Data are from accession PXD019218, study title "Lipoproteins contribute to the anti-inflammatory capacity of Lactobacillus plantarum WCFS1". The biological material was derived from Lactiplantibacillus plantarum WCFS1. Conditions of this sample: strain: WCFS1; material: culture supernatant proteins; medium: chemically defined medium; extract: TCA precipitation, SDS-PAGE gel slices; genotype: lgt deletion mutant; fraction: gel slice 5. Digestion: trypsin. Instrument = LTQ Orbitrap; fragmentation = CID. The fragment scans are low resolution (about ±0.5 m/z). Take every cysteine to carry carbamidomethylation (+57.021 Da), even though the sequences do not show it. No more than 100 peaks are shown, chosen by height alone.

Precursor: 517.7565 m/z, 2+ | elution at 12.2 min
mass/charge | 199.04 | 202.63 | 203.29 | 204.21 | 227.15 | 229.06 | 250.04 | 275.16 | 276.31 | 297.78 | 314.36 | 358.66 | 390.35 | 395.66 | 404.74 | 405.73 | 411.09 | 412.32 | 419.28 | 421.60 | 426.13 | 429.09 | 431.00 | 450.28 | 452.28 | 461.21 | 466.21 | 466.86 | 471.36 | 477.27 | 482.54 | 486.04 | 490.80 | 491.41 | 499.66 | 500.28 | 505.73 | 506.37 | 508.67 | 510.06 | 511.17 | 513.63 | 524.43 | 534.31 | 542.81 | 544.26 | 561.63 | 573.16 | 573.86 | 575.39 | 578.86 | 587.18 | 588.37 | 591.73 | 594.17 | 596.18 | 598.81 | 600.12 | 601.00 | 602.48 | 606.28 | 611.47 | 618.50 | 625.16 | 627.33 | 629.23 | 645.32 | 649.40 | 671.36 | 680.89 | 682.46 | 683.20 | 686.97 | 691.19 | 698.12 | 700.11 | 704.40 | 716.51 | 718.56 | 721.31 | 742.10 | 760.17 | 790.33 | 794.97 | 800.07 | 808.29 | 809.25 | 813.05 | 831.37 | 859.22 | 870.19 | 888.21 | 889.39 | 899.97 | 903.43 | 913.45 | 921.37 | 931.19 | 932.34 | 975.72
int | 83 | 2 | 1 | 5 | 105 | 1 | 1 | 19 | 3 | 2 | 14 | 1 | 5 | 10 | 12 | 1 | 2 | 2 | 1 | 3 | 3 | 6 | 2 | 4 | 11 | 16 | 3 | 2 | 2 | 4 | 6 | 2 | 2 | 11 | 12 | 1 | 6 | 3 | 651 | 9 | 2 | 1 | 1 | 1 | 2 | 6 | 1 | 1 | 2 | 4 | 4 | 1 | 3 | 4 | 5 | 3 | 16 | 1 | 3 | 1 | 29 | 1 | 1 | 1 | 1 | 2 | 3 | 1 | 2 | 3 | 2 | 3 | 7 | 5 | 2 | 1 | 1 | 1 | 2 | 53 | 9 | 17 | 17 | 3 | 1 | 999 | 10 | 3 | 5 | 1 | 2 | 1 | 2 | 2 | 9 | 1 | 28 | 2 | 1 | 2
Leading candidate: LLSDDTDAGK
Probability: 0.99
Not ruled out: n/a
Elemental formula: C42H71N11O19 | Monoisotopic mass: 1033.4928 Da | Mass error: +5.5 ppm | Intensity explained: 84% | Observed mass: 1033.498 Da | Residues whose order the peaks leave open: D5-K10
Interpreted peaks: 808.29 [y8]; 508.67 [precursor-H2O 2+]; 227.15 [b2]; 199.04 [a2]; 721.31 [y7]; 606.28 [y6]; 921.37 [y9]; 809.25 [y8 13C]